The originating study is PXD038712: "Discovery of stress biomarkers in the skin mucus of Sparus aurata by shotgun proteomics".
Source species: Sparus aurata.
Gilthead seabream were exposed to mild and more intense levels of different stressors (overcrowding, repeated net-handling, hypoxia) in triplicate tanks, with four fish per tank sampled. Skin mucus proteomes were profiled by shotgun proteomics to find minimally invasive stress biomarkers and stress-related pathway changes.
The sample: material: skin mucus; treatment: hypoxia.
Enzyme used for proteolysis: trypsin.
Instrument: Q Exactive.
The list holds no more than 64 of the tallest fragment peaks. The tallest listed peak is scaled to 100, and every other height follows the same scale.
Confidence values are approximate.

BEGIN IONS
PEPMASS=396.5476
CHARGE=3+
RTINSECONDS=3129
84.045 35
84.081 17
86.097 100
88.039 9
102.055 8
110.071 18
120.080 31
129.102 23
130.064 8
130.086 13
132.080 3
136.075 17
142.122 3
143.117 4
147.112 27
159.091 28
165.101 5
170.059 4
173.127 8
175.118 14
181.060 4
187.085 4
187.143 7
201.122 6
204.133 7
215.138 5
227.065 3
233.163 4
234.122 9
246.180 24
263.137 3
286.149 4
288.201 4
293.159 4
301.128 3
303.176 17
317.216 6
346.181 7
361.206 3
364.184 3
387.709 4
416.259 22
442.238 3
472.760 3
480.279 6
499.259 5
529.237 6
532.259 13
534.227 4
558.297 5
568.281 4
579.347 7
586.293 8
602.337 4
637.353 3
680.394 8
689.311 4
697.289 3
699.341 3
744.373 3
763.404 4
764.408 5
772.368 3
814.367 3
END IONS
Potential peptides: {"LRGDGSWLQR": "99%"}
Modified residues: none
Elemental formula: C51H82N18O15
Precursor error: +0.2 ppm
Share of listed intensity explained: 42%
Backbone bonds with an ion: 6 of 9
Protein: Zinc finger protein 185 with LIM domain (znf185, A0A671VRK1)
Species: Sparus aurata
Neutral mass: 1186.621 Da
Peak identities:
m/z 175.118: y1 +R
m/z 303.176: y2 +Q
m/z 416.259: y3 +L
m/z 602.337: y4 +W
m/z 442.238: b4
m/z 499.259: b5 +G
m/z 586.293: b6 +S
m/z 772.368: b7 +W
m/z 286.149: y2-NH3
m/z 293.159: y4-NH3++
m/z 568.281: b6-H2O
m/z 558.297: a6
m/z 744.373: a7
m/z 84.045: immonium Q-NH3
m/z 86.097: immonium L/I
m/z 88.039: immonium D
m/z 159.091: immonium W